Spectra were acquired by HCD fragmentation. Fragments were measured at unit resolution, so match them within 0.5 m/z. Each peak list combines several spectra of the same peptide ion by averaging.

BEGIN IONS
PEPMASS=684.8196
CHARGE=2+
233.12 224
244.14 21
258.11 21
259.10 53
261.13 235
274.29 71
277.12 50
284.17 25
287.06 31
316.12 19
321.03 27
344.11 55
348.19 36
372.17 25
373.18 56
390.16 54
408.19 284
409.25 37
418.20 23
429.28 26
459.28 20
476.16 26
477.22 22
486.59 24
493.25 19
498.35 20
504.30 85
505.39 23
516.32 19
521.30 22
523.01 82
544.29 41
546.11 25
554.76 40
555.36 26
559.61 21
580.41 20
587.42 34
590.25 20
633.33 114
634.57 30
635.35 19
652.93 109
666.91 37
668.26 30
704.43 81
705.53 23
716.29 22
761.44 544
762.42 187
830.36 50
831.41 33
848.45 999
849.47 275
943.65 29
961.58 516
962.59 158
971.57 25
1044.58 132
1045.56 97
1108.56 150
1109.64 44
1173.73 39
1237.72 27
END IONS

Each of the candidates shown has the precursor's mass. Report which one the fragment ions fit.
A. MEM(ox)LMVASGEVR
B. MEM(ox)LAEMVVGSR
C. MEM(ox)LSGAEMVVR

Answer: C
Matched b and y fragment ions: 9 for A, 9 for B and 14 for C.

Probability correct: 95%
Fragment ions:
ion	m/z
y2	274.29
y4	504.30
y5	633.33
y6	704.43
y7	761.44
y8	848.45
y9	961.58
y10	1108.56
y11	1237.72
b2	261.13
b3	408.19
b4	521.30
y8-H2O	830.36
b3-H2O	390.16
b5-H2O	590.25
a2	233.12
a4	493.25
a5	580.41
b3 isotope	409.25
y4 isotope	505.39
y6 isotope	705.53
y7 isotope	762.42
y8 isotope	849.47
y9 isotope	962.59
y10 isotope	1109.64